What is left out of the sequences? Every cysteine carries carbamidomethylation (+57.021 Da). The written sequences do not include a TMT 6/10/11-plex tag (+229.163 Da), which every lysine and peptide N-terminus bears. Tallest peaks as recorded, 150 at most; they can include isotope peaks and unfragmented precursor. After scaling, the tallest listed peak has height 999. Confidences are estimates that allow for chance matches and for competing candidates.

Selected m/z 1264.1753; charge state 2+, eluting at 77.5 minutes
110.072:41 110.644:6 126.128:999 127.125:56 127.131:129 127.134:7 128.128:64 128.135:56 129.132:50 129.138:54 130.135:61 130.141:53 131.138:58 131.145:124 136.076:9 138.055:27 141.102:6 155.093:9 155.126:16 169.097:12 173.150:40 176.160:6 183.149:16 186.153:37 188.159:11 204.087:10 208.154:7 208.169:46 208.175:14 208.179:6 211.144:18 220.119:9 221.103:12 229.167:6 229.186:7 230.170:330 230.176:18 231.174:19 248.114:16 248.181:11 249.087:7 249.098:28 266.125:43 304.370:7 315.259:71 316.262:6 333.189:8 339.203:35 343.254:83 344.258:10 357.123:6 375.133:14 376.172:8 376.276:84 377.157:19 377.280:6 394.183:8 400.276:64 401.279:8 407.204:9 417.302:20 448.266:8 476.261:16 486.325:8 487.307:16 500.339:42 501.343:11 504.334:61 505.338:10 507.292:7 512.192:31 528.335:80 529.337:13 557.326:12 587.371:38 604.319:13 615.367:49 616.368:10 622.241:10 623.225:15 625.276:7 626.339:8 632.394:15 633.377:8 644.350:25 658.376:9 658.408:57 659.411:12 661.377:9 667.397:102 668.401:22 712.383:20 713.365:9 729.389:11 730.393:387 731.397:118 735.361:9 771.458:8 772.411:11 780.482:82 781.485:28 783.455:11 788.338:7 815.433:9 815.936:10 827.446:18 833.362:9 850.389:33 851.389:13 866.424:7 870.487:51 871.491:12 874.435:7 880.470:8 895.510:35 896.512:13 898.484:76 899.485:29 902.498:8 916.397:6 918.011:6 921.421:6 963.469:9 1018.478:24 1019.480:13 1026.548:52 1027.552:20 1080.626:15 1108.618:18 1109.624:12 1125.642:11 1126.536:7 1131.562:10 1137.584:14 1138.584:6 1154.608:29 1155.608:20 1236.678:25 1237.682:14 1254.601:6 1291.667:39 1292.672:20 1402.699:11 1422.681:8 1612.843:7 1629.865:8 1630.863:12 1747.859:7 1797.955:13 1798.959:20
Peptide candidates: {"LGQSDPAPLQHQMDIYQK": "99%"}
Precursor mass error: +2.1 ppm; Matched intensity: 84%; Organism: Homo sapiens
Assignments: imm(H) at 110.072; reporter at 126.128; reporter at 127.125; reporter at 127.131; reporter at 127.134; reporter at 128.128; reporter at 128.135; reporter at 129.132; reporter at 129.138; reporter at 130.135; reporter at 130.141; reporter at 131.138; reporter at 131.145; imm(Y) at 136.076; int(PA-CO) at 141.102; int(PA) at 169.097; int(PL-CO) at 183.149; int(PL) at 211.144; intact tag at 230.170; intact tag 13C at 231.174; int(QH) at 266.125; a1 at 315.259; a1 13C at 316.262; int(PLQ) at 339.203; b1 at 343.254; b1 13C at 344.258; int(QMD) at 375.133; y1 at 376.276; y1 13C at 377.280; int(QHQ) at 394.183; b2 at 400.276; b2 13C at 401.279; int(PLQH) at 476.261; y2-H2O at 486.325; y2-NH3 at 487.307; a3 at 500.339; a3 13C at 501.343; y2 at 504.334; y2 13C at 505.338; int(PAPLQ) at 507.292; int(HQMD) at 512.192; b3 at 528.335; b3 13C at 529.337; a4 at 587.371; int(PLQHQ) at 604.319; b4 at 615.367; b4 13C at 616.368; int(PAPLQH) at 644.350; y3 at 667.397; y3 13C at 668.401; b5-H2O at 712.383; b5-NH3 at 713.365; b5 at 730.393; b5 13C at 731.397; int(PLQHQM) at 735.361; y4 at 780.482; y4 13C at 781.485; y11++ at 815.433; y11++ 13C at 815.936; b6 at 827.446; a7 at 870.487; a7 13C at 871.491; b14++ at 874.435; b7-H2O at 880.470; y5 at 895.510; y5 13C at 896.512; b7 at 898.484; b7 13C at 899.485; y6 at 1026.548; y6 13C at 1027.552; a9 at 1080.626; b9 at 1108.618; b9 13C at 1109.624; y7-NH3 at 1137.584; y7-NH3 13C at 1138.584; y7 at 1154.608; y7 13C at 1155.608; b10 at 1236.678; b10 13C at 1237.682; y8 at 1291.667; y8 13C at 1292.672; y9-NH3 at 1402.699; y11-NH3 at 1612.843; y11 at 1629.865; y11 13C at 1630.863; b14 at 1747.859; y13 at 1797.955; y13 13C at 1798.959

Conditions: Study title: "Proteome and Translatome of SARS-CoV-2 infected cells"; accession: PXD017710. The sample analysed here came from Homo sapiens. Conditions of this sample: run type: fraction series; material: cells; fraction: 4. The digesting enzyme was trypsin. Setup: Q Exactive HF, HCD.